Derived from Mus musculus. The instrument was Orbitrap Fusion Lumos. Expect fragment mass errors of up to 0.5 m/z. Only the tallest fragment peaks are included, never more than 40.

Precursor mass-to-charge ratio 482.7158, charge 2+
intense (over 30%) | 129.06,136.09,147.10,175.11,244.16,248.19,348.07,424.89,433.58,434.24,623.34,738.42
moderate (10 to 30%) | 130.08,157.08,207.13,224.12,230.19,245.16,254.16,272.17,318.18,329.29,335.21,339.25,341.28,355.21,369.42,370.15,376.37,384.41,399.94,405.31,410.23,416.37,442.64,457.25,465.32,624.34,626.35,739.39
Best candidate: GAGDRPS[Phospho]PK (firm)
Modified residues: phosphorylation on S7
Chemical formula: C36H62N13O16P
Calculated monoisotopic mass: 963.4175 Da
Precursor error: -0.5 ppm
Protein match: ATPase family AAA domain-containing protein 3A (Atad3a, Q925I1)
Position in protein: 35-43
Species: Mus musculus
Measured neutral mass: 963.417 Da
Order not fixed by the main ion series: G1-A2, G3-R5, P6-S7
Peak identities: 129.06 -> b2, 623.34 -> b7-H3PO4, 433.58 -> parent-H3PO4(2+), 244.16 -> y2, 147.10 -> y1, 738.42 -> y7-H3PO4, 410.23 -> y4-H3PO4, 624.34 -> b7-H3PO4 13C, 739.39 -> y7-H3PO4 13C, 405.31 -> y8-H3PO4(2+), 457.25 -> b5